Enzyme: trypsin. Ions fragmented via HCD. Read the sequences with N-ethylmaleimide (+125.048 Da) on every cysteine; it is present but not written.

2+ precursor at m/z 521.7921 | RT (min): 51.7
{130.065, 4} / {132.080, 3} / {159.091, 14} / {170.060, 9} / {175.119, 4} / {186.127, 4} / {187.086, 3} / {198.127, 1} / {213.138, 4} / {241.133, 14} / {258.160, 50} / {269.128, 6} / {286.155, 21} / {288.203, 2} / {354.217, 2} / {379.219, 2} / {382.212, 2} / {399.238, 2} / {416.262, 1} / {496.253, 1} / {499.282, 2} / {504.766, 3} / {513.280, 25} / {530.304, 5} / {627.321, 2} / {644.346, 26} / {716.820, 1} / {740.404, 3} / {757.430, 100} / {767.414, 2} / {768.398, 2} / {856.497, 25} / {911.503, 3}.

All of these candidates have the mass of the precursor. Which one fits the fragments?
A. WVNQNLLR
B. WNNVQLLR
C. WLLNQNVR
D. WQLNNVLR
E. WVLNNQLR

Answer: E (WVLNNQLR). b and y ions matched: 6 for A, 3 for B, 2 for C, 3 for D and 12 for E.

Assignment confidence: 0.99
Identified fragments:
175.119,y1 +R
288.203,y2 +L
416.262,y3 +Q
530.304,y4 +N
644.346,y5 +N
757.430,y6 +L
379.219,y6²⁺
856.497,y7 +V
286.155,b2 +WV
399.238,b3 +L
513.280,b4 +N
627.321,b5 +N
740.404,y6-NH3
496.253,b4-NH3
258.160,a2
159.091,imm W